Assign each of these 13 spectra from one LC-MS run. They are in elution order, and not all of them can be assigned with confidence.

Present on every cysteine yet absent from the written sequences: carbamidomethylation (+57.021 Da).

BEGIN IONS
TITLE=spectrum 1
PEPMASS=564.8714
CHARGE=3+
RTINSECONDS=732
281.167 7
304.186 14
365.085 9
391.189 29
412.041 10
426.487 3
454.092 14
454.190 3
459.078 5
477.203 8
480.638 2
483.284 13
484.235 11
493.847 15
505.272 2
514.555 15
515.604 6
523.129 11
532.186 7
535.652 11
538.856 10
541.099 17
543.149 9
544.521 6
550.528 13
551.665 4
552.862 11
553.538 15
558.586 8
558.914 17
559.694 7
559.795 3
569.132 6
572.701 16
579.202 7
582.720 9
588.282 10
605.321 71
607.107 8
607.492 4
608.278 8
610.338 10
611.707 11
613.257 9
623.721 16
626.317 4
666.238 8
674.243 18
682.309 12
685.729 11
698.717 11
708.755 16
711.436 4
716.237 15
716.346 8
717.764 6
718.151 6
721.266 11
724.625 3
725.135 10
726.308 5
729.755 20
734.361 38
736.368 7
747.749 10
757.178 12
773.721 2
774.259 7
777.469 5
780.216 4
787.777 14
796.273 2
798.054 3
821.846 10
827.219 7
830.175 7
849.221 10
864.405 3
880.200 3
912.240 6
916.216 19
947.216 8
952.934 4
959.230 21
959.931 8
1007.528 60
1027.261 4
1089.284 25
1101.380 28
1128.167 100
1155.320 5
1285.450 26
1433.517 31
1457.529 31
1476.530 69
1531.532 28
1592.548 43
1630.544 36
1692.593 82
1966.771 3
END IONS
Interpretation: TDEGETSGEETIESR and an iron(III) ion in place of three protons (+52.911 Da), position not fixed by the fragments
How sure: fairly high
Protein: Meiotically up-regulated protein Msb1/Mug8 domain-containing protein (PDIGIT_LOCUS4572, A0A9W4UC31)
Marked peaks: y3+ +ESR 391.189, y5+ +TI 605.321, y6+ +E 734.361, y12++ 674.243, y13+ +E 1476.530, y14++ +D 796.273, b5+ 532.186, b9+ 959.230, y6-H2O+ 716.346, y10-NH3++ 572.701, y13-H2O++ 729.755, y14-NH3++ 787.777, parent+ 1692.593

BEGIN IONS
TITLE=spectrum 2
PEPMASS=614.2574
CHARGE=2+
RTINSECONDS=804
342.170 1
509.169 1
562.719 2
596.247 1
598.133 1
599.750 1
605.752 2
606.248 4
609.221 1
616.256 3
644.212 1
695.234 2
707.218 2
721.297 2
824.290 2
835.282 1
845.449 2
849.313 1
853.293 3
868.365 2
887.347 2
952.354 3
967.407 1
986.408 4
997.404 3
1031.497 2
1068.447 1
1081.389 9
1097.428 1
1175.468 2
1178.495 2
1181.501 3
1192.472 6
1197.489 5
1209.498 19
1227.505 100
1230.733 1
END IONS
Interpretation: NQVLESEVEK plus an iron(III) ion in place of three protons (+52.911 Da), site not determined
How sure: low
Marked peaks: y5+ 644.212, b7+ 853.293, b8+ +V 952.354, b9+ +E 1081.389, y8-H2O+ 967.407, b7-H2O+ 835.282, parent-NH3++ 605.752, parent+ 1227.505

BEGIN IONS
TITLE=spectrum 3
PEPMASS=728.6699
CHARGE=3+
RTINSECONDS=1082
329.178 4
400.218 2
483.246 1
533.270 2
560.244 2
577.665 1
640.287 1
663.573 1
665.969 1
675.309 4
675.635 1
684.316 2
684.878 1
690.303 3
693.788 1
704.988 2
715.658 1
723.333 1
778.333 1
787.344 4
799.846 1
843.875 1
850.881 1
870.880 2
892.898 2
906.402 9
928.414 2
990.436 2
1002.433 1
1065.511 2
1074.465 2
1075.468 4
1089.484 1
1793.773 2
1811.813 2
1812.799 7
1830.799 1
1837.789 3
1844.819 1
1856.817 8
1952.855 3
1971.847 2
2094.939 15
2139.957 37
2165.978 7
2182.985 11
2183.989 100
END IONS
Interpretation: APAAEAEKPAEPAEETPAAPAAA with an aluminium ion in place of three protons (+23.958 Da); the site is not settled
How sure: low
Marked peaks: y4+ 329.178, y5+ +A 400.218, y22+++ 704.988, b7+ 640.287, b11+ 1065.511, b11++ 533.270, b18++ 892.898, b19++ +A 928.414, b20+ +P 1952.855, b22+ +AA 2094.939, y19-NH3+ 1856.817, b16-H2O++ 799.846, b19-H2O+ 1837.789, parent+ 2183.989

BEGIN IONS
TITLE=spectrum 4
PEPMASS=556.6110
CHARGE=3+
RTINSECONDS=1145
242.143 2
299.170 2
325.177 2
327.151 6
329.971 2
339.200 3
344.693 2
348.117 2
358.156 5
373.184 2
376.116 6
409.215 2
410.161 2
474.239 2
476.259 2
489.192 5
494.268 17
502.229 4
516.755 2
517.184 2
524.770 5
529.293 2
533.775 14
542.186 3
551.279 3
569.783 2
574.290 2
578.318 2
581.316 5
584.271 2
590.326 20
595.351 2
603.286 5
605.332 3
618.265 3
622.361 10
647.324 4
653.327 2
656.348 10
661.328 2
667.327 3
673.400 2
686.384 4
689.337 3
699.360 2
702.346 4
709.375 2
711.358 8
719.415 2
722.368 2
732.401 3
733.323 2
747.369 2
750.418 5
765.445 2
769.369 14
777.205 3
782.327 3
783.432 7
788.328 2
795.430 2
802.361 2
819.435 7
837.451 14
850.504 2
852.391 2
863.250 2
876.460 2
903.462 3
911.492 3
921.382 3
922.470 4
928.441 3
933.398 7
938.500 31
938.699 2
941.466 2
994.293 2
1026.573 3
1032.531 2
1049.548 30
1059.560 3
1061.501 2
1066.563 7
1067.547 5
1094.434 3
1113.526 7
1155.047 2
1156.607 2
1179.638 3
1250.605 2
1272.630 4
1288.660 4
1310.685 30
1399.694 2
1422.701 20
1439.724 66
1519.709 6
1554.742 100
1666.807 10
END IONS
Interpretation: LDEMLQTSQKPLQH
How sure: high
Intensity explained: 67%; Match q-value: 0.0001; Protein: Adenylate kinase (ADK1, A0A9W4UA43)
Marked peaks: y4+ 494.268, y5+ +K 622.361, y6+ +Q 750.418, y7+ +S 837.451, y8+ +T 938.500, y9+ +Q 1066.563, y9++ 533.775, y10+ +L 1179.638, y10++ 590.326, y11+ +M 1310.685, y12+ +E 1439.724, y13+ +D 1554.742, b3+ +LDE 358.156, b4+ +M 489.192, y4-H2O+ 476.259, y5-NH3+ 605.332, y7-H2O+ 819.435, y9-NH3+ 1049.548, y9-H2O++ 524.770, y10-H2O++ 581.316, y11-NH3++ 647.324, y12-NH3+ 1422.701, y12-H2O++ 711.358, y13-NH3++ 769.369, b5-H2O+ 584.271, int. PLQ 339.200, int. DEM 376.116, int. EMLQ 502.229

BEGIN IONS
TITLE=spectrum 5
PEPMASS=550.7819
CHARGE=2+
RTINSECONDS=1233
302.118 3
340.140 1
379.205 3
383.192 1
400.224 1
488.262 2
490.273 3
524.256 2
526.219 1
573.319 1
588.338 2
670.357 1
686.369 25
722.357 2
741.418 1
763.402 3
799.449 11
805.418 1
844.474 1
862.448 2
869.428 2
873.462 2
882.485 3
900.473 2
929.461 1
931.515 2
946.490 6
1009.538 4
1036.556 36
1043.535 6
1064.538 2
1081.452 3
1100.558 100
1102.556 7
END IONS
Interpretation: GPM(ox)LHGLFGR
How sure: high
Intensity explained: 67%; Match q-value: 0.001; Protein: Cytochrome c (PDIGIT_LOCUS12713, A0A9W4UR09)
Marked peaks: y3+ +FGR 379.205, y6+ +HGL 686.369, y7+ +L 799.449, y7++ 400.224, y8+ +M(ox) 946.490, y9+ +P 1043.535, b3+ +GPM(ox) 302.118, b7+ 722.357, b8+ +F 869.428, y8-CH4SO+ 882.485, y8-NH3+ 929.461, b9-CH4SO+ 862.448, parent+ 1100.558

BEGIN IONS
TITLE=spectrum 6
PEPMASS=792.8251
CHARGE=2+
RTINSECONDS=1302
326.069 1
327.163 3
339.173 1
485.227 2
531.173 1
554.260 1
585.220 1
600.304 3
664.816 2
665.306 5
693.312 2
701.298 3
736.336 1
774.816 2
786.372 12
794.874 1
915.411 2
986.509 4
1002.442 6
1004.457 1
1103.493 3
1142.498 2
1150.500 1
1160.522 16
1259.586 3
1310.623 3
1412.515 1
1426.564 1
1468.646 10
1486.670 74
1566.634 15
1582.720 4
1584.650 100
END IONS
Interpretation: TGS(ph)VGTSEGEYVYR
How sure: fairly high
Intensity explained: 56%; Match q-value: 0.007; Protein: SH3 domain-containing protein (PDIGIT_LOCUS4798, A0A9W4U964)
Marked peaks: y4+ 600.304, y6+ +GE 786.372, y7+ +E 915.411, y8+ +S 1002.442, y9+ +T 1103.493, y10+ +G 1160.522, y11+ +V 1259.586, y12+ +S(ph) 1426.564, b3+ +TGS(ph) 326.069, y10-H2O+ 1142.498, y12-H3PO4++ 664.816, y13-H3PO4++ 693.312, b4-H3PO4+ 327.163, b6-H3PO4+ 485.227, b8-H3PO4+ 701.298, parent+ 1584.650

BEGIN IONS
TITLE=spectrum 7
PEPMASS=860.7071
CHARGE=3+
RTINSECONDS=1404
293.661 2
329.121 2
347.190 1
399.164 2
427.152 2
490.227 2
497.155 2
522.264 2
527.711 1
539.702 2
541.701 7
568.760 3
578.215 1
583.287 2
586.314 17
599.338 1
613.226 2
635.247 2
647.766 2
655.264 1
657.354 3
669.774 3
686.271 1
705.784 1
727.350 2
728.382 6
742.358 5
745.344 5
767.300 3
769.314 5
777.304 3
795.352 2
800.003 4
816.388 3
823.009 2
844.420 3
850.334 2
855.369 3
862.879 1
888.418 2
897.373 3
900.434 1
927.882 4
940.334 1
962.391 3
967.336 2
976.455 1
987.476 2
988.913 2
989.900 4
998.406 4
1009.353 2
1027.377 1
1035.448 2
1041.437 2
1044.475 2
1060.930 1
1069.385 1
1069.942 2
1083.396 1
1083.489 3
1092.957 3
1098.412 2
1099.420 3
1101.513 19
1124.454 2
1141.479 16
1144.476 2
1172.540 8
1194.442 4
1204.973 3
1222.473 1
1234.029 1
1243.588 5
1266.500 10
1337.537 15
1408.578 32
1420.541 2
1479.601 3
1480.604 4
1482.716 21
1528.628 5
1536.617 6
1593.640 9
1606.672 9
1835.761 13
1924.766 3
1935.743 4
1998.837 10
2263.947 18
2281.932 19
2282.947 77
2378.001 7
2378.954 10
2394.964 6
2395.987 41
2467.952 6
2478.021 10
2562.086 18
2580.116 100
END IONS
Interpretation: no confident match

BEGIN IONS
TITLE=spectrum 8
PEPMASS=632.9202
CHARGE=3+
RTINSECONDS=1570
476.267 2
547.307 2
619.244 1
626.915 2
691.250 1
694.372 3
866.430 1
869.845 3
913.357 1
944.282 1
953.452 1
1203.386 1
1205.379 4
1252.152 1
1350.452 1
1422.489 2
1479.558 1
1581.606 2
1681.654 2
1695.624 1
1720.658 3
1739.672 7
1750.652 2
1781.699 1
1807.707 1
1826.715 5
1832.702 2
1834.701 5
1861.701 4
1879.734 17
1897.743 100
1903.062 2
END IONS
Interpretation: ASGTTVVCDSGDFATIDK plus an iron(III) ion in place of three protons (+52.911 Da), site not determined
How sure: low
Marked peaks: y4+ 476.267, y5+ +A 547.307, y6+ +F 694.372, y8+ +GD 866.430, y9+ +S 953.452, y13+ 1479.558, y15+ +TT 1681.654, y16++ +G 869.845, y17++ +S 913.357, b9+ 944.282, b12+ +SGD 1203.386, b13+ +F 1350.452, b17+ 1750.652, y16-H2O+ 1720.658, y17-H2O+ 1807.707, parent-H2O+++ 626.915

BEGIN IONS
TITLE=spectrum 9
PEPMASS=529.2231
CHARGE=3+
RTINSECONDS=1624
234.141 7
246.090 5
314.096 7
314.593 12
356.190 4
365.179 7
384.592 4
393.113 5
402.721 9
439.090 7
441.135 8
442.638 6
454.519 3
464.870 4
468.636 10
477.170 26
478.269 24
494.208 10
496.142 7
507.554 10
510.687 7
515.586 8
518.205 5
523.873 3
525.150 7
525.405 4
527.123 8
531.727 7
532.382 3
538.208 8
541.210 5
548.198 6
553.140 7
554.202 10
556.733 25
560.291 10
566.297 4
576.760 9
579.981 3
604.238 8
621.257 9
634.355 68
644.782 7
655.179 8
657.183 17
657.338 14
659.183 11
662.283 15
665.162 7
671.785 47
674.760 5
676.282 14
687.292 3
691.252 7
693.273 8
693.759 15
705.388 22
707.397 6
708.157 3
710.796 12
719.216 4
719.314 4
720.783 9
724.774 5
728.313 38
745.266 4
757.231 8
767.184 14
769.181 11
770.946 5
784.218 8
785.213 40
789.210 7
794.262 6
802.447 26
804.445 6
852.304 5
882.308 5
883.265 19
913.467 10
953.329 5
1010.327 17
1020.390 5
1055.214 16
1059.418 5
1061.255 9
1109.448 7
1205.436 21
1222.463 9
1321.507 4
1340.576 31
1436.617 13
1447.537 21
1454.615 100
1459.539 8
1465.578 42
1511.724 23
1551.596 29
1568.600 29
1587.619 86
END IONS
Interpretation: MNVEQEPAGVLMSK plus an iron(III) ion in place of three protons (+52.911 Da), site not determined
How sure: fairly high
Protein: Glycine cleavage system H protein (PDIGIT_LOCUS14417, A0A9W4XRS4)
Marked peaks: y2+ +SK 234.141, y3+ +M 365.179, y4+ +L 478.269, y6+ +GV 634.355, y7+ +A 705.388, y8+ +P 802.447, y11++ +E(fe)QE 621.257, y12+ +V 1340.576, y13+ +N 1454.615, b2+ +MN 246.090, b4+ +VE(fe) 527.123, b5+ +Q 655.179, b6+ +E 784.218, y9-H2O+ 913.467, y12-NH3++ 662.283, y13-H2O+ 1436.617, b6-NH3+ 767.184

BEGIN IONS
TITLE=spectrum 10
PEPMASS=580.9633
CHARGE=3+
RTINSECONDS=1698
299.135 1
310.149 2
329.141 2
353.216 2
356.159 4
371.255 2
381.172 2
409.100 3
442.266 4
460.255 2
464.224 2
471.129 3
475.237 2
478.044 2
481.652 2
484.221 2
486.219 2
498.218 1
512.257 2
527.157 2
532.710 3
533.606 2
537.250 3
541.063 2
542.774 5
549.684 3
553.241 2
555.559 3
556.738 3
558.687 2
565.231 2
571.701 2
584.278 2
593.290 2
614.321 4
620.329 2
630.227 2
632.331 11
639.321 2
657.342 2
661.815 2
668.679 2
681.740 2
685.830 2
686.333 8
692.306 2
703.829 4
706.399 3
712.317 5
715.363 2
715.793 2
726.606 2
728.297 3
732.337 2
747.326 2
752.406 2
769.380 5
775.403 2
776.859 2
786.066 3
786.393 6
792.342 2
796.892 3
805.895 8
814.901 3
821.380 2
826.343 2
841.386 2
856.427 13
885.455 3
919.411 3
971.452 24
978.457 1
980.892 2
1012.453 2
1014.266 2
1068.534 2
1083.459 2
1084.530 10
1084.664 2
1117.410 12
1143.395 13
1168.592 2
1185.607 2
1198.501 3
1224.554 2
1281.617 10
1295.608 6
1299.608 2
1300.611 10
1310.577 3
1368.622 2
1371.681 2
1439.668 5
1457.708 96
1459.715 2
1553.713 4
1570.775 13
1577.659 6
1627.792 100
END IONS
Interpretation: IGLSANTIDSHEGWIK
How sure: high
Intensity explained: 62%; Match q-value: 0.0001; Protein: Thioredoxin domain-containing protein (PDIGIT_LOCUS8999, A0A9W4UGS5)
Marked peaks: y5+ 632.331, y6+ +H 769.380, y7+ +S 856.427, y8+ +D 971.452, y8++ 486.219, y9+ +I 1084.530, y9++ 542.774, y10+ +T 1185.607, y10++ 593.290, y11+ +N 1299.608, y12++ +A 685.830, y13+ +S 1457.708, y14+ +L 1570.775, y15+ +G 1627.792, b5+ 442.266, b7+ +NT 657.342, b9+ +ID 885.455, b13+ 1295.608, y5-H2O+ 614.321, y10-H2O++ 584.278, y11-H2O+ 1281.617, y13-H2O+ 1439.668, y15-NH3++ 805.895, b4-H2O+ 353.216, b13-H2O++ 639.321, b14-H2O++ 732.337

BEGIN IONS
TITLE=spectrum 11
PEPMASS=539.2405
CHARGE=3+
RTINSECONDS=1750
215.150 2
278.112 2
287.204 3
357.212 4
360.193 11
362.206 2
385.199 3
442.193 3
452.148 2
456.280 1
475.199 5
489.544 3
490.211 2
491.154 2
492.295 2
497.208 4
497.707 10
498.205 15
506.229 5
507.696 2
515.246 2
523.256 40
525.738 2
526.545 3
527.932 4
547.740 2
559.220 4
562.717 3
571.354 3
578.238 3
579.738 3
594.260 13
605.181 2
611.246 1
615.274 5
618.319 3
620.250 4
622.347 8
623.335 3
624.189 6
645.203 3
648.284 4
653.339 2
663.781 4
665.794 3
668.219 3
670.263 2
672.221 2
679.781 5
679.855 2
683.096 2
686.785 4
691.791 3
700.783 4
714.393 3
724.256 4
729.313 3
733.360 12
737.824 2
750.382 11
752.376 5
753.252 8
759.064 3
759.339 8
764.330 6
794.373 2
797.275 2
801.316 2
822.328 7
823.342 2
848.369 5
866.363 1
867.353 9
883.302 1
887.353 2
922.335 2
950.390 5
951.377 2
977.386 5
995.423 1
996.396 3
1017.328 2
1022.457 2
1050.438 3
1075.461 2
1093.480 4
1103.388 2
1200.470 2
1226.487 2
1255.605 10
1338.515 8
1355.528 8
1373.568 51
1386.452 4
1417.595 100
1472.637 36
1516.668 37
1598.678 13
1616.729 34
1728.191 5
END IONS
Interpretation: no reliable match

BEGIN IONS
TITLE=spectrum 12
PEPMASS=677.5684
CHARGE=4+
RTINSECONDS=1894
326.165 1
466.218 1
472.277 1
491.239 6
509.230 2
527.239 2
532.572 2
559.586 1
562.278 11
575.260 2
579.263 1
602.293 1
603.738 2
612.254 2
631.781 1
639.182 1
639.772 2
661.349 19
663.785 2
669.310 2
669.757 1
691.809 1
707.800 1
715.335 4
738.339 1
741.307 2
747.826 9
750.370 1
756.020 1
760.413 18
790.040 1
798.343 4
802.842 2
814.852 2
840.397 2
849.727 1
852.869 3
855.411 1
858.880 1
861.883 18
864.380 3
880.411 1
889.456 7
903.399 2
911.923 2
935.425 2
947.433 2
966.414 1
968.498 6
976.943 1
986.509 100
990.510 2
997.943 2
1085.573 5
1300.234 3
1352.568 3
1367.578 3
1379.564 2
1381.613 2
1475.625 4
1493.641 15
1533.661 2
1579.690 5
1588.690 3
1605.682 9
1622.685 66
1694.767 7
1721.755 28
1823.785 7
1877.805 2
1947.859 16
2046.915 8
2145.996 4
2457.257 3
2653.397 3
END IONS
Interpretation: not identified

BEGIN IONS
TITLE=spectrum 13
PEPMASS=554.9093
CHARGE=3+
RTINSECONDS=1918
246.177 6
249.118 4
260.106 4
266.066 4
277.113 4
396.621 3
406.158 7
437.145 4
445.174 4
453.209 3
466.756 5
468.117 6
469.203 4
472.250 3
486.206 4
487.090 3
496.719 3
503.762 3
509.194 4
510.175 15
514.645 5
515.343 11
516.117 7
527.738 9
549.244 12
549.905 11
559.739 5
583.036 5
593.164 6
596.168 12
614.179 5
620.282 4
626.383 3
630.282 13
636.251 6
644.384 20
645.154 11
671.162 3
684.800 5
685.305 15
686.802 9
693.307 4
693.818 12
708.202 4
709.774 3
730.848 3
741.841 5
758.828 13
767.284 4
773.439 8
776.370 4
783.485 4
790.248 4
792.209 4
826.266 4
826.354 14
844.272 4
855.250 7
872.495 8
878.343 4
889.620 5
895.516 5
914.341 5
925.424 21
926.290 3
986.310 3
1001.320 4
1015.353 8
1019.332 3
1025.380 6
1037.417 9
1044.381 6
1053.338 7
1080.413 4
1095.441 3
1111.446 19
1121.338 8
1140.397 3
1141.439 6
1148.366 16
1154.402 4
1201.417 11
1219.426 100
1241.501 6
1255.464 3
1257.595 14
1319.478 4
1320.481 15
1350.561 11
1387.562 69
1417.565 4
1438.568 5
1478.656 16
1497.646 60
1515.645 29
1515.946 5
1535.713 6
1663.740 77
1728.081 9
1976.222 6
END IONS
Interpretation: FEEFGQVEEAVVVK + an iron(III) ion in place of three protons (+52.911 Da) (site open)
How sure: fairly high
Protein: RRM domain-containing protein (PDIGIT_LOCUS2081, A0A9W4U7F3)
Marked peaks: y2+ +VK 246.177, y7+ 826.354, y8+ +V 925.424, y12++ 693.818, y13+ +E 1515.645, b2+ +FE 277.113, b3+ +E 406.158, b8+ 1019.332, b9+ +E 1148.366, b10+ +A 1219.426, b12+ +VV 1417.565, y6-H2O+ 626.383, y11-H2O++ 620.282, y12-H2O++ 684.800, y12-NH3++ 685.305, y13-H2O+ 1497.646, b8-H2O+ 1001.320, b10-H2O+ 1201.417, parent-NH3+++ 549.244

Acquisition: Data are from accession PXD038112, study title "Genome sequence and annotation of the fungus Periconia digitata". The sample was prepared from Periconia digitata. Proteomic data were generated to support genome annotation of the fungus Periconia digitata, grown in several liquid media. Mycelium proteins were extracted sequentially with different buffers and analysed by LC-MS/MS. Sample conditions: strain: Y3 (CNCM I-4278); material: mycelium. enzyme=trypsin. Note that the instrument was timsTOF Pro.